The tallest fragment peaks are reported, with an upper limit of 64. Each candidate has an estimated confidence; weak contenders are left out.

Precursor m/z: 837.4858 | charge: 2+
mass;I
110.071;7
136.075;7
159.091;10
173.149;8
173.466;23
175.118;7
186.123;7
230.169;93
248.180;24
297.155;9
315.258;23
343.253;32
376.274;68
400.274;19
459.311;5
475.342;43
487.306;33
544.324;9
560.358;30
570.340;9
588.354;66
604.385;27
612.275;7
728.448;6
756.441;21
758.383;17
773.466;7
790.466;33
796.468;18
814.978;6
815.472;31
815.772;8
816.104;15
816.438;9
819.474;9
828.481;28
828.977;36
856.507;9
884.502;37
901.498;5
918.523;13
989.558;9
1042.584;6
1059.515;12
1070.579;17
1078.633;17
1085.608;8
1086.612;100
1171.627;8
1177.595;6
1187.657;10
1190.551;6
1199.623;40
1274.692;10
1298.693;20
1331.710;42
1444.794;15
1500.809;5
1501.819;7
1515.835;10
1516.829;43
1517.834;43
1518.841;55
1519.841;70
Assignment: [+229.1629]-LGSTPAQWEVK[+229.1629]
Estimated probability: 0.99
Molecular formula: C71[13C]8H126N16[15N]2O21 | Monoisotopic mass: 1672.9554 Da | Precursor mass error: +1.0 ppm | Share of listed intensity explained: 64% | Backbone bonds with an ion: 10 of 10 | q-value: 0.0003 | Measured neutral mass: 1672.957 Da | Residues the ladder does not order: none
Labelled peaks:
1086.612 → y7
230.169 → cleaved tag
376.274 → y1
588.354 → b4
475.342 → y2
1331.710 → y10
1199.623 → b9
884.502 → b7
828.977 → precursor-H2O^2 isotope
790.466 → y4
487.306 → b3
343.253 → b1
560.358 → a4
828.481 → precursor-H2O^2
604.385 → y3
315.258 → a1
756.441 → b6
1298.693 → b10
400.274 → b2
1070.579 → b8
918.523 → y5
1274.692 → y9
1187.657 → y8
159.091 → immonium W
297.155 → int(PAQ)
856.507 → a7
989.558 → y6
570.340 → b4-H2O
1171.627 → a9
612.275 → int(PAQWE)
1042.584 → a8
728.448 → a6
901.498 → y5-NH3
459.311 → a3

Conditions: Source organism: Thermochaetoides thermophila. Sample details: strain: CGMCC 3.17990; material: mycelium; medium: CCM medium; time: 3 days growth; temperature: 30, 50 and 55 °C mixed in one TMT set; fraction: 11. Digestion: trypsin. The spectra come from Q Exactive Plus, and fragmentation was by HCD.